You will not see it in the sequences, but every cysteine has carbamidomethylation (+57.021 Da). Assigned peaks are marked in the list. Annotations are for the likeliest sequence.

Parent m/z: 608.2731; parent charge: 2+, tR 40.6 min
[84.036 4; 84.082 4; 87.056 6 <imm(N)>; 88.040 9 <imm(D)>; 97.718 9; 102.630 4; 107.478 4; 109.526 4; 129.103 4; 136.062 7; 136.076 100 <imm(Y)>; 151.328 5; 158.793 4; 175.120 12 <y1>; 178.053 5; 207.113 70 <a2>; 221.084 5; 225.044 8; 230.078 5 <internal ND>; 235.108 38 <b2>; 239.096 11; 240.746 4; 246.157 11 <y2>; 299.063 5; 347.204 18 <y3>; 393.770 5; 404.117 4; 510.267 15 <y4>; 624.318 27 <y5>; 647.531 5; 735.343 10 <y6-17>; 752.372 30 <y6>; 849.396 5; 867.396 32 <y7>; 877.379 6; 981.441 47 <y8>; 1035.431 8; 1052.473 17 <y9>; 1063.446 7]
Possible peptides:
- YANDQNYTAR (99%)
Modifications: none | Formula: C51H74N16O19 | Calculated monoisotopic mass: 1214.5316 Da | Precursor mass error: +0.0 ppm | Share of listed intensity explained: 78% | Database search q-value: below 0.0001 | Observed mass: 1214.532 Da | Order not shown by the fragments: none

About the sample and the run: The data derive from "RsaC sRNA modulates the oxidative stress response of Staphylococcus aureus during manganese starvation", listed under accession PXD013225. Sample: Staphylococcus aureus. Experimental condition: material: cytoplasmic proteins; method: label-free nanoLC-MS/MS. Digestion of the proteins employed trypsin.